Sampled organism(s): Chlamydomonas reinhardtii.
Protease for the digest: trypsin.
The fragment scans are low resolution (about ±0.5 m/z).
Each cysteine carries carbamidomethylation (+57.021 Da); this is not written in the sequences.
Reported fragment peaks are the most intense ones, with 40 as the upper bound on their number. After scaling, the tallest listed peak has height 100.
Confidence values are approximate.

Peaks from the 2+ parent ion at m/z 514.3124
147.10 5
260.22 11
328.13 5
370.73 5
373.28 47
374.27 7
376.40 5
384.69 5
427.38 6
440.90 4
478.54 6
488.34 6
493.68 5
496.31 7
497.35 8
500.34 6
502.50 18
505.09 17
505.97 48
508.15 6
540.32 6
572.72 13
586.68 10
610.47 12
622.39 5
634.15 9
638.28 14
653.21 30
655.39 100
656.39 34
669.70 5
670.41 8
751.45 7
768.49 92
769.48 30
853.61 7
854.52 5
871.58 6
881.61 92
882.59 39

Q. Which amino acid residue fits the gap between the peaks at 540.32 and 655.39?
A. A gap of 115.07 fits aspartate (D), residue mass 115.03.

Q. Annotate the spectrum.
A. 147.10: y1 +K; 260.22: y2 +I; 373.28: y3 +L; 488.34: y4 +D; 871.58: y8; 540.32: b5; 655.39: b6 +D; 768.49: b7 +L; 881.61: b8 +I; 638.28: b6-NH3; 751.45: b7-NH3; 505.09: parent-H2O++; 374.27: y3 M+1; 656.39: b6 M+1; 769.48: b7 M+1; 882.59: b8 M+1

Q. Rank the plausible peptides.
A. RQAALDLIK
Match confidence: secure

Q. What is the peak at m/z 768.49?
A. m/z 768.49 represents b7, namely the first 7 residues (RQAALDL), charge 1+.